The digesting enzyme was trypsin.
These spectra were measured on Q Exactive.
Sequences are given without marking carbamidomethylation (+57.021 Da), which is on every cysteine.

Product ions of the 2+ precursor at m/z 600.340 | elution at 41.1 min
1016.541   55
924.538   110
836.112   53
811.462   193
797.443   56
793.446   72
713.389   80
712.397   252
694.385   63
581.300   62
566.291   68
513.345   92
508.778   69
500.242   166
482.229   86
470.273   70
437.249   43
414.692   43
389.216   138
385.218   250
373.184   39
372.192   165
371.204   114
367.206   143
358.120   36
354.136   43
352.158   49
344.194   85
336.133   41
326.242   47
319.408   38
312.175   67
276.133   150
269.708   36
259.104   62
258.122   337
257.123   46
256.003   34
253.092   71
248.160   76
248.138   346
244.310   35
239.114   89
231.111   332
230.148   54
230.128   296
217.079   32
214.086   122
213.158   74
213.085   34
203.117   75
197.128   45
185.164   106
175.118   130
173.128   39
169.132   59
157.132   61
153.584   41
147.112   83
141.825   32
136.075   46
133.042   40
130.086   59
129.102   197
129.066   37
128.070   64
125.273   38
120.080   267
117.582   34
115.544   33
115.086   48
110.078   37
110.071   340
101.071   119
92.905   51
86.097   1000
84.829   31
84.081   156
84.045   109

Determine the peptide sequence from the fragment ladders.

The precursor, m/z 600.340 with charge state 2+, has neutral mass 1198.665 Da.

The y series is read from the C-terminus and starts from water plus a proton (19.018):
y1 147.112: +128.094 = K
y2 248.160: +101.048 = T
y3 385.218: +137.058 = H
y4 500.242: +115.024 = D
y6 712.397: +212.155 = a gap that fits L/I + V (order open)
y7 811.462: +99.065 = V
y8 924.538: +113.076 = L/I
Spacing between the final y ion and MH+: 275.13 = a gap that fits F + Q, or K + M(+15.99) (order open)

Take a proton (1.007) as the start and read the b series from the N-terminus:
b2 276.133: +275.126 = a gap that fits F + Q, or K + M(+15.99) (order open)
b3 389.216: +113.083 = L/I

So far the sequence reads {275.126}LV{212.155}DHTK, with masses in place of the unread parts. I and L are not distinguished.

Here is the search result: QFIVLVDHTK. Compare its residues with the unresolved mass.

The gap of 275.126 is QF, calculated 275.127.
The gap of 212.155 is LV, calculated 212.152.
Peptide mass: 1198.671 Da (calculated).

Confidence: almost certain
Assignments: 147.112 [y1], 248.160 [y2], 385.218 [y3], 500.242 [y4], 712.397 [y6], 811.462 [y7], 924.538 [y8], 276.133 [b2], 389.216 [b3], 129.102 [y1-H2O], 130.086 [y1-NH3], 230.148 [y2-H2O], 367.206 [y3-H2O], 482.229 [y4-H2O], 581.300 [y5-H2O], 694.385 [y6-H2O], 793.446 [y7-H2O], 258.122 [b2-H2O], 259.104 [b2-NH3], 371.204 [b3-H2O], 372.192 [b3-NH3], 470.273 [b4-H2O], 797.443 [b7-H2O], 101.071 [a1], 248.138 [a2], 185.164 [IV-CO internal], 213.158 [IV internal], 239.114 [HT internal], 253.092 [DH internal], 326.242 [IVL internal], 352.158 [VDH internal], 354.136 [DHT internal], 84.045 [imm(Q-NH3)], 84.081 [imm(K-NH3)], 86.097 [imm(L/I)], 110.071 [imm(H)], 120.080 [imm(F)]